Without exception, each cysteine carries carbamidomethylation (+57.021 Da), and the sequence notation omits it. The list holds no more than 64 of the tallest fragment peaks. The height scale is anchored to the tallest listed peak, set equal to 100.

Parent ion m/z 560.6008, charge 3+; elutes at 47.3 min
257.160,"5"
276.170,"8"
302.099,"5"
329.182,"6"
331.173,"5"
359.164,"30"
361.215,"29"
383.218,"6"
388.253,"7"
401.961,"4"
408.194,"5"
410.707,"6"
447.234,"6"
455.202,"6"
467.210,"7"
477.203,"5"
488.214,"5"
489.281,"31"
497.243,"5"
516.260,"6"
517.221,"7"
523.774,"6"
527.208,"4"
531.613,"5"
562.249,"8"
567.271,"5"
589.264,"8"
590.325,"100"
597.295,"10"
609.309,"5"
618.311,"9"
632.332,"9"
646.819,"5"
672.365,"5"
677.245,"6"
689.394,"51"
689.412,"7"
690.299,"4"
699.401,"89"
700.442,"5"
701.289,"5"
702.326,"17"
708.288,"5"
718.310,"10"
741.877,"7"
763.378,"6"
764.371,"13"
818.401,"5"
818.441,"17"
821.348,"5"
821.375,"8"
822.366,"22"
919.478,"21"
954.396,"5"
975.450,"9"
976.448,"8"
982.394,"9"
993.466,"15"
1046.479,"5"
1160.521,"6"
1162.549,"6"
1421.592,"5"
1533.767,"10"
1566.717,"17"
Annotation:
m/z 388.253: y4
m/z 699.401: y7
m/z 702.326: y13(2+)
m/z 1160.521: y11
m/z 1566.717: y14
Putative peptide: IYDKDDACPDVAGLK, probability 90%
Modified residues: only the fixed ones
Error: -4.0 ppm
Bonds covered: 5 of 14
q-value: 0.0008
Cleavage: one end was not made by the enzyme
Stretches of unproven order: D3-K4, D5-C8, P9-V11, A12-K15

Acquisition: The sample analysed here came from Flavobacterium johnsoniae. Sample conditions: medium: CYE medium. Proteins were proteolysed with trypsin. Acquisition was done on timsTOF Pro.